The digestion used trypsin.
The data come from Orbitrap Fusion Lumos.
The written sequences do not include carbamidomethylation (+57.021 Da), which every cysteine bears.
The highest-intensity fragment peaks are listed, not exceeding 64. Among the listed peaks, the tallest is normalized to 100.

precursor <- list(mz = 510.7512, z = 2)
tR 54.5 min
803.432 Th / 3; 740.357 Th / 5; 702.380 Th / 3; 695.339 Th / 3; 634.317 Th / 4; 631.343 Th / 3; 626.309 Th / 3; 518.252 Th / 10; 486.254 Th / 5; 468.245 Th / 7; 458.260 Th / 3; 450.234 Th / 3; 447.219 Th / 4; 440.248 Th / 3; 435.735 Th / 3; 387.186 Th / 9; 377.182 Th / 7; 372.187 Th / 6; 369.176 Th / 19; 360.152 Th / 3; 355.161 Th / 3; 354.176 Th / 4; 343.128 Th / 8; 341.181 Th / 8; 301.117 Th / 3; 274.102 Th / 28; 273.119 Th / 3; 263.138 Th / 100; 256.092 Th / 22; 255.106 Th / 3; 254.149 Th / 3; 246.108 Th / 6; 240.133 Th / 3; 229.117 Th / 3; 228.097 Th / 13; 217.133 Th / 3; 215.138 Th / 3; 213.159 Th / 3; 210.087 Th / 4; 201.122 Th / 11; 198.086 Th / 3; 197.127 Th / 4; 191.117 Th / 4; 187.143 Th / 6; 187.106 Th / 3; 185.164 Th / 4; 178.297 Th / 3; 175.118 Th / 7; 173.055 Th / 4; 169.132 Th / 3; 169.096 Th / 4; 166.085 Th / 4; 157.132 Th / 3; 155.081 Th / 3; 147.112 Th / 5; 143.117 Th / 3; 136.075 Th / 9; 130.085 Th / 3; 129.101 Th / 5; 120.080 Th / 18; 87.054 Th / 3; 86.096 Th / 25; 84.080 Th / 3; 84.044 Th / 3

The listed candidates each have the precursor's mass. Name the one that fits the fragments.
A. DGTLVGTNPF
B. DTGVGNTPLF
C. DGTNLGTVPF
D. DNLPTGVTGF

Result: A, DGTLVGTNPF. In terms of matched b and y ions, the counts are 8 for A, 2 for B, 4 for C and 1 for D.

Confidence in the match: firm, 99%
Matched peaks: 86.096 is imm(L/I) | 87.054 is imm(N) | 120.080 is imm(F) | 166.085 is y_1 | 173.055 is b_2 | 185.164 is int. LV-CO | 187.143 is int. TL-CO | 197.127 is int. TL-H2O | 213.159 is int. LV | 215.138 is int. TL | 246.108 is a_3 | 255.106 is int. GTN-H2O | 256.092 is b_3-H2O | 263.138 is y_2 | 273.119 is int. GTN | 274.102 is b_3 | 360.152 is y_3-NH3 | 369.176 is b_4-H2O | 372.187 is int. VGTN | 377.182 is y_3 | 387.186 is b_4 | 458.260 is a_5 | 468.245 is b_5-H2O | 486.254 is b_5 | 626.309 is b_7-H2O | 634.317 is y_6 | 740.357 is b_8-H2O